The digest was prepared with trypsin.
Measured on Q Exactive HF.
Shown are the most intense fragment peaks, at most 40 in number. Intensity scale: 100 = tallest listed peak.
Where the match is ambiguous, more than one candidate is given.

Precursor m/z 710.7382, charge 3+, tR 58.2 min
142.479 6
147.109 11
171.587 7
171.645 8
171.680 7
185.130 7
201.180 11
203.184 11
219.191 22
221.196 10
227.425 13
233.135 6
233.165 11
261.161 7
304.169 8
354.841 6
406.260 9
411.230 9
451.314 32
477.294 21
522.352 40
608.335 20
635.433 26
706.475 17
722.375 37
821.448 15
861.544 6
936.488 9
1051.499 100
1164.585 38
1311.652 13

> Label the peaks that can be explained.
int. LA	185.130
int. LF-28	233.165
int. LF	261.161
b1	406.260
y1	451.314
b2	477.294
y2	522.352
b3	608.335
y3	635.433
y4	706.475
b4	722.375
b5	821.448
b7	1051.499
b8	1164.585
b9	1311.652

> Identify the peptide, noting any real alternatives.
(+304.21)-TAMNVN(+0.98)DLFLAIAK(+304.21) 98%

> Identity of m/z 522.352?
What appears at m/z 522.352 is y2, namely the last 2 residues (AK), charge 1+.

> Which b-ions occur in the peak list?
b1, b2, b3, b4, b5, b7, b8 and b9.

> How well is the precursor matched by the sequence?
theoretical_mz=710.7411; error=-4.1 ppm.